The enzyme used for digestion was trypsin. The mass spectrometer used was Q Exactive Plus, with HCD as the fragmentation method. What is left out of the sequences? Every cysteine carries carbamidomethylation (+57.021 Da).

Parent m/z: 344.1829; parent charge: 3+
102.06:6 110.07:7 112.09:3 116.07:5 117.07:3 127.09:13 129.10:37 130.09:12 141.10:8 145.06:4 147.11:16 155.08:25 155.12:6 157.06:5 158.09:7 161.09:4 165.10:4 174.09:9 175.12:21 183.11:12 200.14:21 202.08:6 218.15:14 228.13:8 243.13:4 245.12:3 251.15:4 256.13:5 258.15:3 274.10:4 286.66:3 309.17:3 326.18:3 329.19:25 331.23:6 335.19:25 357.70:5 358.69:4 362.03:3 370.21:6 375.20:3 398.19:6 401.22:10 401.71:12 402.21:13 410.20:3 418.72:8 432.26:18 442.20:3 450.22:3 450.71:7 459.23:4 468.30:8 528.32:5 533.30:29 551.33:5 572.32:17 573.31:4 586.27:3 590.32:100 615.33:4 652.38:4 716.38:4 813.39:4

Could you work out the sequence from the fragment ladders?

The neutral mass calculated from the precursor m/z 344.1829 and charge 3+ is 1029.527 Da.

The y ladder begins at 19.018 (water plus a proton) and is read from the C-terminus:
y1 147.11: +128.09 = K
y2 218.15: +71.04 = A
y3 331.23: +113.08 = L/I
y4 468.30: +137.07 = H
y5 615.33: +147.03 = M(+15.99)
y6 716.38: +101.05 = T
Beyond the last y ion, up to the whole peptide (MH+): 314.15 = a gap consistent with Q + W

Series: b; read from: N-terminus; start: a proton (1.007):
b2 228.13: +227.12 = a gap consistent with A + R, or L/I + N, or Q + V
b? 813.39: +585.26 = a stretch of undetermined residues
The last b ion falls 199.13 short of MH+ minus water, which corresponds to a gap consistent with A + K

b 228.13 plus y 716.38 differs from the neutral mass plus two protons by 87.03 = S

The steps fix (227.12 Da)STM[+15.9949]HLAK, where a mass stands for residues that they leave open. Leu and Ile weigh the same, so both are written L.

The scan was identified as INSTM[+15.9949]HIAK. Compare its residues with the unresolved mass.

227.12: IN, 227.127 by calculation
Total: 1029.528 Da calculated, 1029.527 Da from the precursor.

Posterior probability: 99%
Fragment assignments:
y(1)-H2O: 129.10
a(2): 200.14
y(1): 147.11
y(2): 218.15
y(7) 2+: 402.21
y(1)-NH3: 130.09
y(4): 468.30
b(2): 228.13
immonium H: 110.07
y(8)-NH3 2+: 450.71
y(3): 331.23
y(7)-CH4SO 2+: 370.21
b(7)-H2O 2+: 398.19
y(5)-CH4SO: 551.33
y(5): 615.33
b(7): 813.39
y(6) 2+: 358.69
y(6): 716.38
y(8) 2+: 459.23
y(6)-CH4SO: 652.38
y(8)-H2O 2+: 450.22